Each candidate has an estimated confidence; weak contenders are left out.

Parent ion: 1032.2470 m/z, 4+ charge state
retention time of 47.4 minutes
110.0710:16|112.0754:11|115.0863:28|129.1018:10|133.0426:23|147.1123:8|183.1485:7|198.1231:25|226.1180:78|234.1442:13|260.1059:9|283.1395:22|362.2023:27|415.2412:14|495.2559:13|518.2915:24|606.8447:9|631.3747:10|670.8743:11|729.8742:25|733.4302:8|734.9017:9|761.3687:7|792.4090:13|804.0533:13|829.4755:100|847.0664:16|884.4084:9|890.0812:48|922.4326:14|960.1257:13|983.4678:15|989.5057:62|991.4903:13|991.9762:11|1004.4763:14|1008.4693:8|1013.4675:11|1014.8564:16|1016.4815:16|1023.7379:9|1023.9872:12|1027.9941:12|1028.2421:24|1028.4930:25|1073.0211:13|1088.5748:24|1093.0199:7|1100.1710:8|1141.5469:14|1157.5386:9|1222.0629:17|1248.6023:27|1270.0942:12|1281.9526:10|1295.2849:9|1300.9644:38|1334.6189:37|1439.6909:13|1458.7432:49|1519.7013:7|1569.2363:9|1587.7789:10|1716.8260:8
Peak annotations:
y(1)+ +K: 147.1123
y(2)+ +S: 234.1442
y(4)+ +GA: 362.2023
y(5)+ +K(fo): 518.2915
y(6)+ +L: 631.3747
y(8)+ +PT: 829.4755
y(8)++: 415.2412
y(9)+ +C(cam): 989.5057
y(9)++: 495.2559
y(10)+ +V: 1088.5748
y(11)+ +C(cam): 1248.6023
y(13)+ +PL: 1458.7432
y(13)++: 729.8742
y(14)+ +E: 1587.7789
y(15)+ +E: 1716.8260
y(32)+++: 1281.9526
y(33)+++ +G: 1300.9644
b(2)+ +PQ: 226.1180
b(3)+ +G: 283.1395
b(7)+: 792.4090
b(11)++: 606.8447
b(12)++ +Q: 670.8743
b(13)++ +Q: 734.9017
b(17)++: 1016.4815
b(18)++ +L: 1073.0211
b(19)++ +H: 1141.5469
b(19)+++: 761.3687
b(20)+++ +Q: 804.0533
b(21)++ +E: 1270.0942
b(21)+++: 847.0664
b(22)++ +E: 1334.6189
b(22)+++: 890.0812
b(23)+++ +P: 922.4326
b(24)++ +L: 1439.6909
b(24)+++: 960.1257
b(25)++ +C(cam): 1519.7013
b(25)+++: 1013.4675
b(26)++ +V: 1569.2363
y(1)-H2O+: 129.1018
a(2)+: 198.1231
precursor-NH3++++: 1027.9941
internal C(cam)V: 260.1059
immonium H: 110.0710
immonium C(cam): 133.0426
precursor-NH3++++ isotope: 1028.2421
precursor-NH3++++ 2nd isotope: 1028.4930
Likeliest peptide: PQGPQQRPPLLQQC(cam)C(cam)NELHQEEPLC(cam)VC(cam)PTLK(fo)GASK
Conf.: strong
Also possible: n/a
Modified residues: carbamidomethylation on C14, carbamidomethylation on C15, carbamidomethylation on C25, carbamidomethylation on C27 and formylation on K31
Calculated monoisotopic mass: 4124.9653 Da
Precursor error: -1.5 ppm
Intensity explained: 82%
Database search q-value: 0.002
Neutral mass: 4124.959 Da

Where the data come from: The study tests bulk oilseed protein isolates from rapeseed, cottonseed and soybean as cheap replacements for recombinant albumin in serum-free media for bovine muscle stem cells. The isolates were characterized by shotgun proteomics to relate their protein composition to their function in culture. Experimental condition: organism: Brassica napus; material: rapeseed protein isolate; extract: alkaline extraction, acid precipitation, soluble at pH 7.2, ultrafiltration 3 kDa. Proteolytic enzyme: trypsin. The measurements used Orbitrap Exploris 480 as the mass spectrometer and HCD for fragmentation.